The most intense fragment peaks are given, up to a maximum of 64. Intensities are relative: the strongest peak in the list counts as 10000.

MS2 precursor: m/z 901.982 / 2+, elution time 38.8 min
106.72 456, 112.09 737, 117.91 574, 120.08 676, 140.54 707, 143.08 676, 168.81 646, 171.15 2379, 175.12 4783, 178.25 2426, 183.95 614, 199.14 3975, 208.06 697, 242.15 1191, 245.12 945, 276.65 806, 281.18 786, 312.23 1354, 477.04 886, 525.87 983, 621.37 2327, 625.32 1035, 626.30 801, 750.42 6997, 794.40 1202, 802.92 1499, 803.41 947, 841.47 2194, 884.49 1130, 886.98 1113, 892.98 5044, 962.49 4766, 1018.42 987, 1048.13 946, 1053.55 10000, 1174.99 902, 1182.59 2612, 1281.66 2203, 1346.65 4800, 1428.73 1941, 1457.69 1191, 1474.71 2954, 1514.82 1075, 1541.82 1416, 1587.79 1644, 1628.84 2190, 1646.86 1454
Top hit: VVIQGGMRPDEVFLSR 0.99
Formula: C79H131N23O23S | Bonds covered: 10 of 15 | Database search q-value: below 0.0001 | Residues the ladder does not order: Q4-G6, M7-R8, P9-D10
Interpreted peaks:
106.72 456 <n/a>, 112.09 737 <immonium R-NH3>, 117.91 574 <n/a>, 120.08 676 <immonium F>, 140.54 707 <n/a>, 143.08 676 <n/a>, 168.81 646 <n/a>, 171.15 2379 <a2>, 175.12 4783 <y1>, 178.25 2426 <n/a>, 183.95 614 <n/a>, 199.14 3975 <b2>, 208.06 697 <n/a>, 242.15 1191 <int. IQ>, 245.12 945 <y2-NH3>, 276.65 806 <n/a>, 281.18 786 <n/a>, 312.23 1354 <b3>, 477.04 886 <n/a>, 525.87 983 <n/a>, 621.37 2327 <y5>, 625.32 1035 <y10^2+>, 626.30 801 <n/a>, 750.42 6997 <y6>, 794.40 1202 <y14-NH3^2+>, 802.92 1499 <y14^2+>, 803.41 947 <n/a>, 841.47 2194 <b8>, 884.49 1130 <n/a>, 886.98 1113 <n/a>, 892.98 5044 <p-H2O^2+>, 962.49 4766 <y8>, 1018.42 987 <n/a>, 1048.13 946 <n/a>, 1053.55 10000 <b10>, 1174.99 902 <n/a>, 1182.59 2612 <b11>, 1281.66 2203 <b12>, 1346.65 4800 <y12-NH3>, 1428.73 1941 <b13>, 1457.69 1191 <n/a>, 1474.71 2954 <y13-NH3>, 1514.82 1075 <n/a>, 1541.82 1416 <b14>, 1587.79 1644 <y14-NH3>, 1628.84 2190 <b15>, 1646.86 1454 <n/a>

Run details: Taxonomy: Prevotella intermedia ATCC 25611 = DSM 20706. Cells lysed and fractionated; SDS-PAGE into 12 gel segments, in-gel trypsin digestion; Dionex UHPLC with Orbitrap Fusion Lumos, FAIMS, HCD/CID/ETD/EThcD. Digested with trypsin. Mass spectrometer used: Orbitrap Fusion Lumos.